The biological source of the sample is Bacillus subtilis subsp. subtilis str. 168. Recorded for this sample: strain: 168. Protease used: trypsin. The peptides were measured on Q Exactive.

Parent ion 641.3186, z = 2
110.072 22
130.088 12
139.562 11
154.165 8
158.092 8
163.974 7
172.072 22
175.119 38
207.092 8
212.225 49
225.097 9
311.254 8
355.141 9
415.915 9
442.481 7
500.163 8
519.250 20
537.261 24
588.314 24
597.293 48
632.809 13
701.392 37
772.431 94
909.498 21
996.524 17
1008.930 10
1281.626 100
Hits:
1) NGNSHAIENVAR, probability 99%
Modified residues: none | Calculated mass: 1280.6222 Da | Explained intensity: 64% | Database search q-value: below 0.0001 | Protein match: Glycine--tRNA ligase beta subunit (glyS, P54381) | Location: 303-314
What each peak is: 175.119 -> y_1, 588.314 -> y_5, 701.392 -> y_6, 772.431 -> y_7, 909.498 -> y_8, 996.524 -> y_9, 172.072 -> b_2, 158.092 -> y_1-NH3, 355.141 -> b_4-H2O, 632.809 -> p-NH3++, 1281.626 -> p, 225.097 -> int(SH), 110.072 -> imm H